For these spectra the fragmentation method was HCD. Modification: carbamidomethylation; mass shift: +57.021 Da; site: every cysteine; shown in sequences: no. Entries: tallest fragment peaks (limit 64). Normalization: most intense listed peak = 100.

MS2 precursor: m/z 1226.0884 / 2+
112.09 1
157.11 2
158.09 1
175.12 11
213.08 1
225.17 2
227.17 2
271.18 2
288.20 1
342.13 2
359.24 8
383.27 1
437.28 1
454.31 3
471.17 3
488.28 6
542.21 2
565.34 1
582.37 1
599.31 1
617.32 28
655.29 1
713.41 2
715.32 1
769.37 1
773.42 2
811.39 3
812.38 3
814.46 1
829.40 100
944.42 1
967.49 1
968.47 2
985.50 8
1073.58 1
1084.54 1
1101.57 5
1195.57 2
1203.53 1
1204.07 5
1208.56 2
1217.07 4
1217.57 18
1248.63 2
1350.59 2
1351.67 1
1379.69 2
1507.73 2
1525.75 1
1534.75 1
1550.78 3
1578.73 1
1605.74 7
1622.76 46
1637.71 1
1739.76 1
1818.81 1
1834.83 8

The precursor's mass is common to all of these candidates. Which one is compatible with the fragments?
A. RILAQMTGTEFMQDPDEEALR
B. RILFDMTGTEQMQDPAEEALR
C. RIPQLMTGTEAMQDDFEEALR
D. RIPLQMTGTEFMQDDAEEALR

A (RILAQMTGTEFMQDPDEEALR). Ion matches (b and y): 20 for A, 7 for B, 6 for C and 6 for D.

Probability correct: 0.99
Peak annotations:
- 829.40: y7
- 1622.76: b14
- 617.32: y5
- 1217.57: p-NH3++
- 175.12: y1
- 359.24: y3
- 1834.83: b16
- 1605.74: b14-NH3
- 488.28: y4
- 1101.57: b10
- 1217.07: p-H2O++
- 811.39: y7-H2O
- 812.38: y7-NH3
- 454.31: b4
- 471.17: internal PDEE
- 1350.59: y11
- 227.17: internal IL
- 542.21: internal PDEEA
- 1248.63: b11
- 1507.73: b13
- 157.11: y1-H2O
- 271.18: y2-NH3
- 342.13: internal PDE
- 713.41: b6
- 814.46: b7
- 383.27: b3
- 565.34: b5-NH3
- 158.09: y1-NH3
- 1084.54: b10-NH3
- 1203.53: y10
- 288.20: y2
- 599.31: y5-H2O
- 655.29: internal PDEEAL
- 1637.71: y14
- 1073.58: a10
- 715.32: y6-NH3
- 582.37: b5
- 112.09: imm R-NH3
- 213.08: internal DP
- 944.42: y8
- 437.28: b4-NH3